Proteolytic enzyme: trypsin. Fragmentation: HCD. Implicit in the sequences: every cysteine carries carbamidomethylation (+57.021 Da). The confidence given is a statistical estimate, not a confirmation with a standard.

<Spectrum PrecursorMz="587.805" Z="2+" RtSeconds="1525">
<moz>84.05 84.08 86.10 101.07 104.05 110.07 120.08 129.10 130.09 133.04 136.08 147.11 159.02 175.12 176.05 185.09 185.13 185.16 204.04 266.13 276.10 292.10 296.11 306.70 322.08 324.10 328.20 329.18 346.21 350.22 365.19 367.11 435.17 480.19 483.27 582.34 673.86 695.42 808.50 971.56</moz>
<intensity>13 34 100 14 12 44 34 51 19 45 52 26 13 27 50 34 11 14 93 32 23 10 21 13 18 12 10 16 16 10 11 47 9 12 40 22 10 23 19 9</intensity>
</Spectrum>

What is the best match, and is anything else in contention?
1) (+43.01)-CYLLVHQAK [almost certain]

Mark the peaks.
147.11 y1
346.21 y3
483.27 y4
582.34 y5
695.42 y6
808.50 y7
971.56 y8
204.04 b1
367.11 b2
480.19 b3
129.10 y1-H2O
130.09 y1-NH3
328.20 y3-H2O
329.18 y3-NH3
176.05 a1
266.13 HQ internal
350.22 LVH internal
365.19 VHQ internal
84.05 immonium Q-NH3
84.08 immonium K-NH3
86.10 immonium L/I
101.07 immonium Q
110.07 immonium H
133.04 immonium C(cam)
136.08 immonium Y